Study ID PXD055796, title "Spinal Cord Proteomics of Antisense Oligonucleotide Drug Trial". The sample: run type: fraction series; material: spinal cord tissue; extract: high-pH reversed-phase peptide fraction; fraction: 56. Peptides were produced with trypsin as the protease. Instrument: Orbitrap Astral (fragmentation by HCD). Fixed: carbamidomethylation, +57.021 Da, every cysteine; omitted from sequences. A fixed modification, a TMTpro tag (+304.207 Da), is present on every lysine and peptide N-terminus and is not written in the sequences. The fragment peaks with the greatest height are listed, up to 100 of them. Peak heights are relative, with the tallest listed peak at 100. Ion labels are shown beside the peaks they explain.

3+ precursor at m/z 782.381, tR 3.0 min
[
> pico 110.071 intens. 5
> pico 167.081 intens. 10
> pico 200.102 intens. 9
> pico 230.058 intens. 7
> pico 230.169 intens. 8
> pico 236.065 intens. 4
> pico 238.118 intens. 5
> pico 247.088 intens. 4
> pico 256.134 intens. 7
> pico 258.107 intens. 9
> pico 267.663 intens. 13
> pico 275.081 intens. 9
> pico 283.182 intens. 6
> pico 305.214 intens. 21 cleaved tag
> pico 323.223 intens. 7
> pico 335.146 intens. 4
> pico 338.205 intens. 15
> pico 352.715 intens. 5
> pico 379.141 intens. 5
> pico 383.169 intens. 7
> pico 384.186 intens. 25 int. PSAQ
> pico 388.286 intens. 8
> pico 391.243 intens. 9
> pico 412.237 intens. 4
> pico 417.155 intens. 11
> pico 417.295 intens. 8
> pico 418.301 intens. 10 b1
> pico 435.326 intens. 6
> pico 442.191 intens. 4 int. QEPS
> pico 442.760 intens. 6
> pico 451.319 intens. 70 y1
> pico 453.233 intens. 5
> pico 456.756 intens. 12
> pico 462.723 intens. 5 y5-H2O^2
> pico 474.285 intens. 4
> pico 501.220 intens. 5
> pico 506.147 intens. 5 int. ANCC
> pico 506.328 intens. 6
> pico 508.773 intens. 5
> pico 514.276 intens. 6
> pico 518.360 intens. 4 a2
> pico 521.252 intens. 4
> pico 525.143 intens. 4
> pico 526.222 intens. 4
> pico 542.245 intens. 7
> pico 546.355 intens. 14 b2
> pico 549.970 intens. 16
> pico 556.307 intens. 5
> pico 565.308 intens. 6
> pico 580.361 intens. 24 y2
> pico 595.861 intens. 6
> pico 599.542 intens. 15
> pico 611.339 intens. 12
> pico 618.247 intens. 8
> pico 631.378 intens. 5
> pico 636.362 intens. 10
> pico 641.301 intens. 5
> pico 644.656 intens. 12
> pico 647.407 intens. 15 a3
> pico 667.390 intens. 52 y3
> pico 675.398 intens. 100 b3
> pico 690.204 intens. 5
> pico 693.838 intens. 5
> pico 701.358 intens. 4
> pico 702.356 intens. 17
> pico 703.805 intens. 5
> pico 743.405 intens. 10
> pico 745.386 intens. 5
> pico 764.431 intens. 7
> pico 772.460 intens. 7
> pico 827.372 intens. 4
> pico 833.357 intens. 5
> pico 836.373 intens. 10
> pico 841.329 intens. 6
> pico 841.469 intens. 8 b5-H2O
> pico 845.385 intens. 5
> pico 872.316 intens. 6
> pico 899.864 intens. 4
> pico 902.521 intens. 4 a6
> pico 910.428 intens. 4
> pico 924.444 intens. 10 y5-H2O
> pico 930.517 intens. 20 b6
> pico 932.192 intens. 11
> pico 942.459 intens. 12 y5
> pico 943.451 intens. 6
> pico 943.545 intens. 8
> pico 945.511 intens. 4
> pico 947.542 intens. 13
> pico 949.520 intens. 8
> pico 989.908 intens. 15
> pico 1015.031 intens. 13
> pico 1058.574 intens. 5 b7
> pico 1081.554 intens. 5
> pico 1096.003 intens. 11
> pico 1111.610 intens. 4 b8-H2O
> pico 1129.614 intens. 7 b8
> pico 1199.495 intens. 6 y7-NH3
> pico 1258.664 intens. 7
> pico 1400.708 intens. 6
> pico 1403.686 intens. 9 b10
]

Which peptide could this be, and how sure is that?
LQEPSAQANCCDSEK (prob. 0.99)

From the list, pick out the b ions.
b1, b2, b3, b6, b7, b8 and b10.

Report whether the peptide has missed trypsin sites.
None present.

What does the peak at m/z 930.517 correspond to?
You are looking at b6 at m/z 930.517, which corresponds to the first 6 residues (LQEPSA), charge 1+.